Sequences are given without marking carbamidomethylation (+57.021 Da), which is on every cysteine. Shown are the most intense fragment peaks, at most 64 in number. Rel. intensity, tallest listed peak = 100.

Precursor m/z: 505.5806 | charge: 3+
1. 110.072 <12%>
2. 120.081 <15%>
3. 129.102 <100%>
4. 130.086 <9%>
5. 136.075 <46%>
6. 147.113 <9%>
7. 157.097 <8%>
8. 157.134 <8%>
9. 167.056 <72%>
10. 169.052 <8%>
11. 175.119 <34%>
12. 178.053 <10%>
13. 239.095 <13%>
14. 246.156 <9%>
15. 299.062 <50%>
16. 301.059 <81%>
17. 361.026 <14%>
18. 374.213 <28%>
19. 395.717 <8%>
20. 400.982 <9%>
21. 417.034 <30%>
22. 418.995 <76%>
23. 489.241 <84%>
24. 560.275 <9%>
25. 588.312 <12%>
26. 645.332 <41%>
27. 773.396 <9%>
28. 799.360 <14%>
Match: KTDFYSGAGVDQAR
Probability: 99%
Could also be: n/a
PTMs: none; Monoisotopic mass: 1513.7161 Da; Intensity explained: 36%; Bond coverage: 8 of 13; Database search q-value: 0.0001; Source protein: Nuclear migration protein nudC (nud-1, G5EE74); Protein positions: 36-49; Species: Caenorhabditis elegans; Precursor neutral mass: 1513.720 Da; Order not shown by the fragments: K1-S6
Assignments:
y4	489.241
imm(Y)	136.075
y6	645.332
y1	175.119
y3	374.213
imm(F)	120.081
b7	799.360
y5	588.312
y8	773.396
y2	246.156

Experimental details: Material from Caenorhabditis elegans was analysed. Recorded for this sample: material: whole animals, neuronal proteins labelled by TurboID; genotype: pkc-1(nj3) loss of function; pan-neuronal TurboID; time: young adult; extract: streptavidin-enriched proteins, total peptides. The protein sample was treated with trypsin for digestion. Acquisition: HCD on Q Exactive HF.